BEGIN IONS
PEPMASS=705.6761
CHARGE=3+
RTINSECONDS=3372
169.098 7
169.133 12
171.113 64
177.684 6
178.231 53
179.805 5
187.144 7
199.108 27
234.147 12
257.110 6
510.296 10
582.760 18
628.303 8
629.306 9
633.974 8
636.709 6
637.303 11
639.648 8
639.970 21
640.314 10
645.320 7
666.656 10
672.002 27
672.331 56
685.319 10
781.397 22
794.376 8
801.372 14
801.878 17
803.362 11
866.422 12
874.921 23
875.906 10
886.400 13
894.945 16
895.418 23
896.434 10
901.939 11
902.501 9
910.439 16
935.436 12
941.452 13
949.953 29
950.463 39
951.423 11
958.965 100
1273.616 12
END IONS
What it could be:
1. TPPAFGGIDGVNAVAAEYLSK + a calcium ion in place of two protons (+37.947 Da) (site open) [toss-up, 40%]
Peak labels: a2 (171.113), b2 (199.108), y2 (234.147), y4 (510.296), b7 (628.303), y19 3+ (639.648), y16 2+ (801.372), y16 2+ 13C (801.878), y17-NH3 2+ (866.422), y17 2+ (874.921), y18-NH3 2+ (901.939), y18 2+ (910.439), y19-H2O 2+ (949.953), y19-NH3 2+ (950.463), y19 2+ (958.965)

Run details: Taxonomy: Pyropia haitanensis. Recorded for this sample: material: thalli; treatment: hydrated (control). For digestion, trypsin was used. Precursors were fragmented using HCD; instrument: Orbitrap Fusion Lumos.